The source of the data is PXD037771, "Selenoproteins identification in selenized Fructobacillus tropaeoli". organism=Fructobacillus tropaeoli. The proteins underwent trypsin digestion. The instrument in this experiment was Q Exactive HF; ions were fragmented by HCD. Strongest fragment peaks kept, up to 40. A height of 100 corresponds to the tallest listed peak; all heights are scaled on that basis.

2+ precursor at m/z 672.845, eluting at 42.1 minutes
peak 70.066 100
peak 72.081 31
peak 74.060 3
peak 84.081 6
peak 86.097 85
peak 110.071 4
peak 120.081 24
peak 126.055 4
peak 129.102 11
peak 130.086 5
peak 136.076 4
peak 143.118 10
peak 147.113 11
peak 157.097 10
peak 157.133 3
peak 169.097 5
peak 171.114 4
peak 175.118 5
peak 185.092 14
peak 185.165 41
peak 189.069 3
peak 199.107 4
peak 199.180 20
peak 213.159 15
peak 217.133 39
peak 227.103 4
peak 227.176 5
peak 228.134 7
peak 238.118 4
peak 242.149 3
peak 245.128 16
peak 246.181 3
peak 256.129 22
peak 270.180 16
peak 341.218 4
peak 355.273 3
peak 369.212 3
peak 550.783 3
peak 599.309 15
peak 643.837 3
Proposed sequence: FPPEEEQTIVR (prob. 0.90)
Monoisotopic mass: 1343.6721 Da | Matched intensity: 67% | Precursor neutral mass: 1343.675 Da | Order not shown by the fragments: P3-V10
Annotation:
  175.118 y1+ +R
  550.783 y9++
  599.309 y10++ +P
  245.128 b2+ +FP
  217.133 a2+
  185.165 internal-IV-CO
  199.107 internal-PE-CO
  213.159 internal-IV
  227.103 internal-PE
  70.066 imm(P)
  72.081 imm(V)
  74.060 imm(T)
  86.097 imm(L/I)
  120.081 imm(F)